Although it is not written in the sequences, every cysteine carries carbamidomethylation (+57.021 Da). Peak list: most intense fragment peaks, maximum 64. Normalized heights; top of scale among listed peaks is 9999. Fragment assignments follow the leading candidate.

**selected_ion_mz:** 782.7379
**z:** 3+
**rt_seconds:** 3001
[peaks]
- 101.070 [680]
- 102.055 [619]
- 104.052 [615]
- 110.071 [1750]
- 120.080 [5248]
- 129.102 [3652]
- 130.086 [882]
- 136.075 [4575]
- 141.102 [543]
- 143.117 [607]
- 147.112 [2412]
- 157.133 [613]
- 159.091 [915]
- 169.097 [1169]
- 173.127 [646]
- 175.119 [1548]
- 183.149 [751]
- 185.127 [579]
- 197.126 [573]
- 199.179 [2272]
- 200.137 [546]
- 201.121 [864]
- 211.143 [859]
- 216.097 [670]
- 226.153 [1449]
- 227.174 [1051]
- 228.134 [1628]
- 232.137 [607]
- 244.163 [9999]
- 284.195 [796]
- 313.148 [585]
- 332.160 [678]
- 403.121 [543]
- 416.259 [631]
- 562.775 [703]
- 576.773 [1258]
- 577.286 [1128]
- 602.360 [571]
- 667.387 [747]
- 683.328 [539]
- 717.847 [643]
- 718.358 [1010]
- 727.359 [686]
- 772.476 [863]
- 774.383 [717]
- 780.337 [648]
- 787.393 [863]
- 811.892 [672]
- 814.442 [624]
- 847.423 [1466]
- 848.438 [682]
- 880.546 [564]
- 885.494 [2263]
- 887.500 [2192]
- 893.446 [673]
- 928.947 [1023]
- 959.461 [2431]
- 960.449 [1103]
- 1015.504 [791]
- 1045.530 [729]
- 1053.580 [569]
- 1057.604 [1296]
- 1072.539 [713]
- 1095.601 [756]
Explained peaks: imm(H) = 110.071 | imm(F) = 120.080 | y1-H2O = 129.102 | y1-NH3 = 130.086 | imm(Y) = 136.075 | y1 = 147.112 | internal SI-CO = 173.127 | internal VP = 197.126 | a2 = 199.179 | internal SI = 201.121 | y2-H2O = 226.153 | b2 = 227.174 | y2 = 244.163 | b3 = 284.195 | b11^2+ = 576.773 | b13^2+ = 683.328 | b14-H2O^2+ = 717.847 | b15-H2O^2+ = 774.383 | b16^2+ = 811.892 | b17^2+ = 847.423 | b18^2+ = 928.947 | b10 = 1015.504 | y10 = 1095.601
Possible sequences:
1. IIGFHGFAGN(+0.98)HVNSIGAYFVPK [fair, 80%]
2. something unlisted [speculative, 20%]

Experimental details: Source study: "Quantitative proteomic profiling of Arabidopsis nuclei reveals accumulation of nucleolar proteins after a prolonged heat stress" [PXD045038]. The material is from Arabidopsis thaliana. The sample: strain: Col-0; material: seedling nuclei; time: 15-day-old seedlings; medium: MS medium with 1% sucrose; extract: nuclear protein extract. The enzyme used for digestion was trypsin. The experiment used Q Exactive Plus as its mass spectrometer.